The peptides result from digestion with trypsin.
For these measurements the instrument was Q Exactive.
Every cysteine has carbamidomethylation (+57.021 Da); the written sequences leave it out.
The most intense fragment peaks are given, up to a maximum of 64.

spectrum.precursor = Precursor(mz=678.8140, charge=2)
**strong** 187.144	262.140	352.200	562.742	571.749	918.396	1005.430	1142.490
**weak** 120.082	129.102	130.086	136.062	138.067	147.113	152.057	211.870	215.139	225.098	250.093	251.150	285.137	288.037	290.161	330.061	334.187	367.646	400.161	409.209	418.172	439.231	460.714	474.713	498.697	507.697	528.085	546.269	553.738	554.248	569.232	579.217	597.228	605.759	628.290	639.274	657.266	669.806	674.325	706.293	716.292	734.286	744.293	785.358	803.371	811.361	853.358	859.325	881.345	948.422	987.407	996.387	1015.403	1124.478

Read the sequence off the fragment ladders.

Precursor record: m/z 678.8140 | charge 2+ | neutral mass 1355.613 Da.

y ladder, starting at 19.018 for water plus a proton, read from the C-terminus:
y1 147.113: +128.095 = K
y2 262.140: +115.027 = D
y3 409.209: +147.069 = F
y4 546.269: +137.060 = H
y(n) 674.325: +128.056 = tentatively Q, or A + G, order unknown
y(n) 803.371: +129.046 = E
y(n) 918.396: +115.025 = D
y(n) 1005.430: +87.034 = S
y(n) 1142.490: +137.060 = H
MH+ exceeds the last y ion by 214.13, corresponding to tentatively L/I + T, order unknown

b series read N-terminus first; origin at a proton (1.007):
b2 215.139: +214.132 = tentatively L/I + T, order unknown
b3 352.200: +137.061 = H
b4 439.231: +87.031 = S
b(n) 811.361: +372.130 = an unassigned stretch
b(n) 948.422: +137.061 = H
Whole peptide (MH+, less water) minus the last b ion: 390.19 = an unassigned stretch

Putting the steps together: {214.132}HSDE{128.056}HFDK. This is not a full sequence.

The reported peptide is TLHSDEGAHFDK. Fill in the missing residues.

The gap of 214.132 is TL, calculated 214.132.
The gap of 128.056 is GA, calculated 128.059.
Whole peptide: calculated 1355.611 Da, measured 1355.613.

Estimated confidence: very strong
Peaks accounted for: y10 2+ at 571.749, y9 at 1005.430, a2 at 187.144, b3 at 352.200, y10-H2O 2+ at 562.742, y10 at 1142.490, y8 at 918.396, y2 at 262.140, y3 at 409.209, y7 at 803.371, b8 at 811.361, y4 at 546.269, int. HS at 225.098, y6 at 674.325, b3-H2O at 334.187, prec-H2O 2+ at 669.806, y1 at 147.113, y1-H2O at 129.102, b9 2+ at 474.713, y11 2+ at 628.290, b9 at 948.422, int. LH at 251.150, imm. F at 120.082, y10-H2O at 1124.478, b2 at 215.139, b11 2+ at 605.759, int. HFD at 400.161, y7-H2O at 785.358, b4 at 439.231, int. HF at 285.137, y1-NH3 at 130.086